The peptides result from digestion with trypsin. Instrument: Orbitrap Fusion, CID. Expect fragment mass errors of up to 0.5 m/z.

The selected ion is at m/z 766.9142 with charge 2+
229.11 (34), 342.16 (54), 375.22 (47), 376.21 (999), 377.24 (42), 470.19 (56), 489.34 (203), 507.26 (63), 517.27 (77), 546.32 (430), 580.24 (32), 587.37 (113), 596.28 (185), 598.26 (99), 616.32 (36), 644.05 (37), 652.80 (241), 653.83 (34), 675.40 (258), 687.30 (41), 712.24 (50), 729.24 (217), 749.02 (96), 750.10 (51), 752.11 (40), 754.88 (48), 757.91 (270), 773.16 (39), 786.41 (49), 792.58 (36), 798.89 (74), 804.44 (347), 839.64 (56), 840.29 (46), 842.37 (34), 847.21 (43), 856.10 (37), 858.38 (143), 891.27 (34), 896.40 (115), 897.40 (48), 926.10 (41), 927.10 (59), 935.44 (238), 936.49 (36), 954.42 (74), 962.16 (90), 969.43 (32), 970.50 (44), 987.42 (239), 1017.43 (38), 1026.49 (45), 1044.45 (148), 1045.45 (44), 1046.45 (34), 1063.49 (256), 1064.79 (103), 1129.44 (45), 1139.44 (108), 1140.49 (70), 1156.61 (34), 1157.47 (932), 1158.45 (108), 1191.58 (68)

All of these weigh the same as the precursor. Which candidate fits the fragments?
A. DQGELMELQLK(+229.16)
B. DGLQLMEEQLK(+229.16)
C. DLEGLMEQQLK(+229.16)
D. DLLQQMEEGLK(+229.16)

Choice D, DLLQQMEEGLK(+229.16). b and y ions matched in the spectrum: 4 for A, 4 for B, 6 for C and 19 for D.

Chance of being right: 0.99
Peak assignments: 376.21 y1; 489.34 y2; 546.32 y3; 675.40 y4; 804.44 y5; 935.44 y6; 1063.49 y7; 1191.58 y8; 596.28 y8^2; 652.80 y9^2; 229.11 b2; 342.16 b3; 470.19 b4; 598.26 b5; 729.24 b6; 858.38 b7; 987.42 b8; 1044.45 b9; 1157.47 b10; 786.41 y5-18; 587.37 y8-18^2; 580.24 b5-18; 712.24 b6-17; 840.29 b7-18; 969.43 b8-18; 1026.49 b9-18; 1139.44 b10-18; 757.91 prec-18^2; 377.24 y1+i; 936.49 y6+i; 1158.45 b10+i